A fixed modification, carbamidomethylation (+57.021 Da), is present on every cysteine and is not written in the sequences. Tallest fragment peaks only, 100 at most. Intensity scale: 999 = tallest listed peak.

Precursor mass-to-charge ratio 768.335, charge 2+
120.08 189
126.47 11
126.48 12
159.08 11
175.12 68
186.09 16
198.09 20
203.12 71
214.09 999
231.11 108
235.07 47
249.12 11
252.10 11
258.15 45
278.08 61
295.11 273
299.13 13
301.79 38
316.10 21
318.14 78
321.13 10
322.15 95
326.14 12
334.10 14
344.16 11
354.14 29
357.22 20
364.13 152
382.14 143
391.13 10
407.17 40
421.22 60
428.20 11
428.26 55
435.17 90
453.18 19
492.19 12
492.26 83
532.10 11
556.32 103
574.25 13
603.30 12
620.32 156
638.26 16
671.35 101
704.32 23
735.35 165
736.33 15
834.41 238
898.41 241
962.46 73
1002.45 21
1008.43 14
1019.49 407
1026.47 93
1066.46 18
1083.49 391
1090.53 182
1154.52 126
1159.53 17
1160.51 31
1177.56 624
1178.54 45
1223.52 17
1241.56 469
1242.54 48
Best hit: FM(ox)SAGQYDQAVM(ox)R, 0.99
Elemental formula: C64H98N18O22S2; Monoisotopic mass: 1534.6544 Da; Explained intensity: 70%; Backbone bonds with an ion: 11 of 12; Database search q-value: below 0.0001; From protein: EDC4-like protein pdc1 beta-propeller domain-containing protein (SMACR_04128, A0A8S8ZG54); Residues: 1545-1557; Protein's organism: Sordaria macrospora; Measured neutral mass: 1534.655 Da; Order not fixed by the main ion series: F1-M2
Peak labels:
159.08 internal SA
175.12 y1
186.09 internal GQ
231.11 b2-CH4SO
235.07 internal M(ox)S
258.15 y2-CH4SO
295.11 b2
318.14 b3-CH4SO
322.15 y2
344.16 internal SAGQ
354.14 a3
357.22 y3-CH4SO
364.13 b3-H2O
382.14 b3
421.22 y3
428.26 y4-CH4SO
435.17 b4-H2O
453.18 b4
492.19 b5-H2O
492.26 y4
556.32 y5-CH4SO
620.32 y5
638.26 b6
671.35 y6-CH4SO
735.35 y6
736.33 precursor-CH4SO++
834.41 y7-CH4SO
898.41 y7
962.46 y8-CH4SO
1019.49 y9-CH4SO
1026.47 y8
1066.46 y9-NH3
1083.49 y9
1154.52 y10
1177.56 y11-CH4SO
1241.56 y11

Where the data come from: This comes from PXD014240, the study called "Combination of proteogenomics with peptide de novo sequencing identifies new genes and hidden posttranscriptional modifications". The sample was obtained from Sordaria macrospora. Sample conditions: strain: R19027 (wild type); genotype: wild type; genome: PRJNA391581; material: mycelium; time: 7 days; medium: BMM liquid medium; method: trypsin digestion, pH 8. The digest was prepared with trypsin.